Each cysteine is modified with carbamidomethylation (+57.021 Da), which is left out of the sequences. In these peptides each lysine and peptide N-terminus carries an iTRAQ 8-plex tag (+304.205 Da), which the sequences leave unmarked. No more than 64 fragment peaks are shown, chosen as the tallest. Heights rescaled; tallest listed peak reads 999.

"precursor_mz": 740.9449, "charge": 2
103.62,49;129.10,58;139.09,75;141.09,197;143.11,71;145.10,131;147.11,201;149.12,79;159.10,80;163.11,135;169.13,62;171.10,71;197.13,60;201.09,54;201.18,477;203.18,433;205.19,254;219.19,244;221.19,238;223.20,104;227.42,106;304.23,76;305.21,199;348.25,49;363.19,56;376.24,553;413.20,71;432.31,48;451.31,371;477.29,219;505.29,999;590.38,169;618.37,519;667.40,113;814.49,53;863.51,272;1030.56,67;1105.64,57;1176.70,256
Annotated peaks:
451.31 → y1
667.40 → y3
863.51 → y5
1105.64 → y7
376.24 → b1
505.29 → b2
618.37 → b3
814.49 → b5
1030.56 → b7
348.25 → a1
477.29 → a2
590.38 → a3
197.13 → int. PV
305.21 → whole tag
Possible sequences:
- AELPVTDK (very likely, 90%)
Formula: C52[13C]14H113N15[15N]2O20 | Theoretical neutral mass: 1479.8758 Da | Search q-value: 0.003 | Stretches of unproven order: P4-V5, T6-D7

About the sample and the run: Organism(s): Capra hircus. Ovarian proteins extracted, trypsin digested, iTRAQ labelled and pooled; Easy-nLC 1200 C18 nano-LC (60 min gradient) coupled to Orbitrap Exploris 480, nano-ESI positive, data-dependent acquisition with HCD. Sample details: strain: Anhui white goat; material: ovary; itraq mix: prepubertal and pubertal ovaries. Cleaved with trypsin.